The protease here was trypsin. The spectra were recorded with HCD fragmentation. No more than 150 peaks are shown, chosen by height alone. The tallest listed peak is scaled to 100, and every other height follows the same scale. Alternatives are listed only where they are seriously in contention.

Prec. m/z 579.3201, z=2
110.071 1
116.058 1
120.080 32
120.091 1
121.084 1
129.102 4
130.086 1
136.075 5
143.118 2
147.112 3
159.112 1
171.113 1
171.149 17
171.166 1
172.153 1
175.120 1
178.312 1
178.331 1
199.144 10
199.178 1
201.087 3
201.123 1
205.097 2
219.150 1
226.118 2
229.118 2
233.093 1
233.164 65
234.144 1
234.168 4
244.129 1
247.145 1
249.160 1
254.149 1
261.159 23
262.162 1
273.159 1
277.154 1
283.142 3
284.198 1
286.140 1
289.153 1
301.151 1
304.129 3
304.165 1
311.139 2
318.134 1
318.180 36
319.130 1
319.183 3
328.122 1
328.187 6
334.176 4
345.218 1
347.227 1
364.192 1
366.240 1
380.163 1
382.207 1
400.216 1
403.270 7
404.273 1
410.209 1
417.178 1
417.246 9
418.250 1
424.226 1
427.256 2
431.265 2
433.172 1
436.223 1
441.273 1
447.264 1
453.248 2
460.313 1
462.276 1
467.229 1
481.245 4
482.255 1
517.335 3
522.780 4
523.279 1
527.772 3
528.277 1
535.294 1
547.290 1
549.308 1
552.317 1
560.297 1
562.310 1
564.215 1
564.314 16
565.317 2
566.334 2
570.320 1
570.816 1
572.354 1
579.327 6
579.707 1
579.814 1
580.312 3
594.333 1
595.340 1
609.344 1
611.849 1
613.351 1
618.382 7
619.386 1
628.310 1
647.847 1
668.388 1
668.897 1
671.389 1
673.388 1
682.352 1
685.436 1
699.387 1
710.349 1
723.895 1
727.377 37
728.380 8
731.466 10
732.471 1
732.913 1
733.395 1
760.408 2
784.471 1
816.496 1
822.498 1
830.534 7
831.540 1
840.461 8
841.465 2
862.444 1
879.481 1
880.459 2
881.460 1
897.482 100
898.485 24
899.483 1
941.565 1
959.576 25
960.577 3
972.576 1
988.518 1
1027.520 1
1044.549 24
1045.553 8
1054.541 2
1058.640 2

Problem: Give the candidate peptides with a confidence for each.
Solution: LFGLYFVGNK
Conf.: 0.99

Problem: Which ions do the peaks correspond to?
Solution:
120.080 imm F
121.084 imm F M+1
129.102 y1-H2O
130.086 y1-NH3
136.075 imm Y
143.118 internal-GL-CO
147.112 y1
171.113 internal-GL
205.097 internal-FG
219.150 internal-FV-CO
233.164 a2
234.168 a2 M+1
244.129 y2-NH3
247.145 internal-FV
249.160 internal-LY-CO
261.159 b2
262.162 b2 M+1
277.154 internal-LY
283.142 internal-YF-CO
301.151 y3-NH3
304.165 internal-FVG
311.139 internal-YF
318.180 b3
319.183 b3 M+1
334.176 internal-GLY
364.192 y6(2+)
400.216 y4-NH3
403.270 a4
404.273 a4 M+1
410.209 internal-YFV
417.246 y4
418.250 y4 M+1
431.265 b4
467.229 internal-YFVG
481.245 internal-FGLY
522.780 y9(2+)
523.279 y9(2+) M+1
547.290 y5-NH3
564.314 y5
565.317 y5 M+1
566.334 a5
570.320 parent-H2O(2+)
594.333 b5
710.349 y6-NH3
727.377 y6
728.380 y6 M+1
840.461 b7
841.465 b7 M+1
879.481 b8-H2O
880.459 y8-NH3
881.460 y8-NH3 M+1
897.482 b8
898.485 b8 M+1
899.483 b8 M+2
1027.520 y9-NH3
1044.549 y9
1045.553 y9 M+1
Likely co-fragmented peptide: VVEVLTGLLSK, charge 2, m/z 579.36; its peaks: b2 199.144, y2 234.144, b3 328.187, y3 347.227, b4 427.256, y4 460.313, y5 517.335, y6 618.382, y7 731.466, y8 830.534, y9 959.576, y10 1058.640